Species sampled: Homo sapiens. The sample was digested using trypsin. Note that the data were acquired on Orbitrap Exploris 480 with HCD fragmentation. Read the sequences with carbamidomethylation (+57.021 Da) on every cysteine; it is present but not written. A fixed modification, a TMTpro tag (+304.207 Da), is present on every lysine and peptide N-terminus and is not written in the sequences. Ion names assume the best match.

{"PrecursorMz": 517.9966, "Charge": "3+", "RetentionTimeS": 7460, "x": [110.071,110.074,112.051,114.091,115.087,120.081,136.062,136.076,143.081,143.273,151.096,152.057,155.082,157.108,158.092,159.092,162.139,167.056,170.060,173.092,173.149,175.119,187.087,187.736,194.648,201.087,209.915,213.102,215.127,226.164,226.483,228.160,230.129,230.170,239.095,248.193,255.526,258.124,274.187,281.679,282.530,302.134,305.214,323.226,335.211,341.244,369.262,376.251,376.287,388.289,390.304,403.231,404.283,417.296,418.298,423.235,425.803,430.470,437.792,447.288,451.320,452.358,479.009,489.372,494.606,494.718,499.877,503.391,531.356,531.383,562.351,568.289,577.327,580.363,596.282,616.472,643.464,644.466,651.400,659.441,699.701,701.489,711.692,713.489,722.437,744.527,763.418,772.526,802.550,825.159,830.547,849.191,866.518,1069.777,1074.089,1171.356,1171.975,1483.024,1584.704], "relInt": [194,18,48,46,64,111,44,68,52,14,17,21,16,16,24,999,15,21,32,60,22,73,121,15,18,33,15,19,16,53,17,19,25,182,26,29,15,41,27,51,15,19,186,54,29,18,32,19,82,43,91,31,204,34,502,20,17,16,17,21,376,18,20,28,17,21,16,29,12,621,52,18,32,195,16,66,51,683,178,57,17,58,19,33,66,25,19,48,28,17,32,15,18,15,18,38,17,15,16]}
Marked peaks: 115.087 [internal AA-CO]; 143.081 [internal AA]; 159.092 [Imm-W]; 173.092 [internal AE-CO]; 201.087 [internal AE]; 226.164 [y1^2]; 230.129 [internal WA-CO]; 258.124 [internal WA]; 281.679 [y2-H2O^2]; 305.214 [cleaved tag]; 390.304 [a1]; 418.298 [b1]; 451.320 [y1]; 503.391 [a2]; 531.383 [b2]; 562.351 [y2-H2O]; 580.363 [y2]; 616.472 [a3]; 644.466 [b3]; 651.400 [y3]; 722.437 [y4]; 802.550 [a4]; 830.547 [b4]
Plausible peptides:
* LLLWAAEK - 99%
Molecular formula: C62[13C]14H124N12[15N]4O17
Monoisotopic mass: 1550.9681 Da
Error: -0.1 ppm
Explained intensity: 63%
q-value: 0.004
Protein match: Ankyrin repeat domain-containing protein 49 (ANKRD49, Q8WVL7)
Protein positions: 77-84
Residues whose order the peaks leave open: none